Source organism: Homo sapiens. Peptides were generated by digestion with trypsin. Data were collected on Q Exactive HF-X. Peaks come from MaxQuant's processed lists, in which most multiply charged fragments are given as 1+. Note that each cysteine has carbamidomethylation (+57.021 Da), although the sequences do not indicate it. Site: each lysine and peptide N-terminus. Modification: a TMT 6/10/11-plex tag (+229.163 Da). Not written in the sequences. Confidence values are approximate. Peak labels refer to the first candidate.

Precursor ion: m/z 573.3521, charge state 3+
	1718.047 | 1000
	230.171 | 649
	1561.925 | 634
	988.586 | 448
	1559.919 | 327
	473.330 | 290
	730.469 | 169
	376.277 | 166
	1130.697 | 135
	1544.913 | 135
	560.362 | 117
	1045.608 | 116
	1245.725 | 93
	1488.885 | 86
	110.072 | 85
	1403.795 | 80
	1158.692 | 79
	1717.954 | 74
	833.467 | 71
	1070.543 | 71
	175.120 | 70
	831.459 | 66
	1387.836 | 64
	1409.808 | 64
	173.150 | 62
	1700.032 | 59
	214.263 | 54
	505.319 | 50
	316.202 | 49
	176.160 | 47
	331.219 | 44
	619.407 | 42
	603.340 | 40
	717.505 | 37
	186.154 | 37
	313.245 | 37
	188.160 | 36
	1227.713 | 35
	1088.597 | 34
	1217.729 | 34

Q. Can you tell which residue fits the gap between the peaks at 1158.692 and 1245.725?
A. The gap equals 87.033 and corresponds to serine (S), which has a residue mass of 87.032.

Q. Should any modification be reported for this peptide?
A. The answer is no.

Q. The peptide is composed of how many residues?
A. The peptide has 10 residues.

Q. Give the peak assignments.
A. 376.277 = y1, 473.330 = y2, 560.362 = y3, 730.469 = y5, 1387.836 = y9, 331.219 = b1, 988.586 = b5, 1045.608 = b6, 1158.692 = b7, 1245.725 = b8, 1227.713 = b8-H2O, 717.505 = a3, 1130.697 = a7, 1217.729 = a8, 1718.047 = p, 230.171 = whole tag

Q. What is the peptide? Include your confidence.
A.
1. TGKQDGLSPK | 99%

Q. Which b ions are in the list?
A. b1, b5, b6, b7 and b8.

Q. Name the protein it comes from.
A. SH3 and PX domain-containing protein 2B (SH3PXD2B, A1X283), residues 713 to 722.